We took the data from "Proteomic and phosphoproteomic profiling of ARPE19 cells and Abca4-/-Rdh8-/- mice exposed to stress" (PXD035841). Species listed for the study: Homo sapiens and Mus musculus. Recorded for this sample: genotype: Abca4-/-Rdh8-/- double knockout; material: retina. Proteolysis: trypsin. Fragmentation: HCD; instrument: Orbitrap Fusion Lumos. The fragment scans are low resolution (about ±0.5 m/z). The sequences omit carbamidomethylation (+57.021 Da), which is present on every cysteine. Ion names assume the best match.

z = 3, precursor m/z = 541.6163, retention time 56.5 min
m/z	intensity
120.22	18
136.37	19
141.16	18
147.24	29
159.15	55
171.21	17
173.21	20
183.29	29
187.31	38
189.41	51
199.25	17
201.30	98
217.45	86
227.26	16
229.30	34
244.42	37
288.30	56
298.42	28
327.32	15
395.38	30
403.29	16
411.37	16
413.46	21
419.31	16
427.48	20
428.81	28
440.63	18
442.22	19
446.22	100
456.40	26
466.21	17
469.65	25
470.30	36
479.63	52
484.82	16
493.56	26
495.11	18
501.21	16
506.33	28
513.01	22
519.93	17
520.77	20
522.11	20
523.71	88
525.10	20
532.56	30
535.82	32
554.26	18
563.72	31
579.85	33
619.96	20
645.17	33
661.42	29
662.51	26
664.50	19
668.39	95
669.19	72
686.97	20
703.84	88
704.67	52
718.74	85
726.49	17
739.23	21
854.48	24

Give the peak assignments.
- y3, 403.29
- y5, 726.49
- y6, 854.48
- y7^2, 456.40
- y9^2, 563.72
- y10^2, 619.96
- y11^3, 446.22
- y12^2, 703.84
- b2-H2O, 199.25
- a2, 189.41
- y2 or b3, 288.30
- y8^2 or y13^3, 513.01
- b12^2 or y11^2, 668.39
- precursor-H2O^3, 535.82
- imm(W), 159.15

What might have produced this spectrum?
SEAPLTLGQWHDLR
Estimated confidence: 99%

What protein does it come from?
Pikachurin (Egflam, Q4VBE4, Mus musculus), residues 686 to 699.

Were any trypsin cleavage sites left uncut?
Missed sites: 0.

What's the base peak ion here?
The peak at m/z 446.22 is the ion y11^3, which here means the last 11 residues (PLTLGQWHDLR), charge 3+.